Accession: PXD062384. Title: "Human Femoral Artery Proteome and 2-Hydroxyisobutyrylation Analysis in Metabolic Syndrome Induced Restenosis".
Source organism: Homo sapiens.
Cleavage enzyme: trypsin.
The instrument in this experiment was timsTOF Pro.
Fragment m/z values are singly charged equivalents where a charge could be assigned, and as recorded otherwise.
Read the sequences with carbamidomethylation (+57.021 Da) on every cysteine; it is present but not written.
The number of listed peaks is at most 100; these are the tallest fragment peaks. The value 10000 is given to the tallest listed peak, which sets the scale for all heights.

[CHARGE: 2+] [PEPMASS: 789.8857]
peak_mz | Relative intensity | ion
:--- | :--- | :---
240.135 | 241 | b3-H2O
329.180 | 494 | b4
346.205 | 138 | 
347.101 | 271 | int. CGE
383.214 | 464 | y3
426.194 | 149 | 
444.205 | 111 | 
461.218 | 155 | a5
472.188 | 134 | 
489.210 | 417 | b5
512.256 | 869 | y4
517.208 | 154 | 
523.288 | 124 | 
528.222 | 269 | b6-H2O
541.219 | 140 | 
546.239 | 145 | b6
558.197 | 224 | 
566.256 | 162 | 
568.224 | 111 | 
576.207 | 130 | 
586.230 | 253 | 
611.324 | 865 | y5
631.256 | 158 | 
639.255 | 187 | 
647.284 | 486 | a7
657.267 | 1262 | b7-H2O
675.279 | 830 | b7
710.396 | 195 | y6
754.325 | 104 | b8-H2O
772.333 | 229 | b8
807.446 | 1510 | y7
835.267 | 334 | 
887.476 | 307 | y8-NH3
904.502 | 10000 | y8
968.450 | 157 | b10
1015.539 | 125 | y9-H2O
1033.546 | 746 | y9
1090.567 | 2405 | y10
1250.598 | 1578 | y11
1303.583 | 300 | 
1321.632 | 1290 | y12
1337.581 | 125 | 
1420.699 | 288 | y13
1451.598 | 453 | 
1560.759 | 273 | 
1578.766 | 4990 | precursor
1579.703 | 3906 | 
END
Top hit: GTVACGEPPVVEHAR
Estimated confidence: very strong, 99%
PTMs: only the fixed ones | Chemical formula: C66H107N21O22S | Error: -3.3 ppm | Share of listed intensity explained: 80% | From protein: Aggrecan core protein (ACAN, P16112) | Measured neutral mass: 1577.757 Da | Stretches of unproven order: G1-T2, H13-R15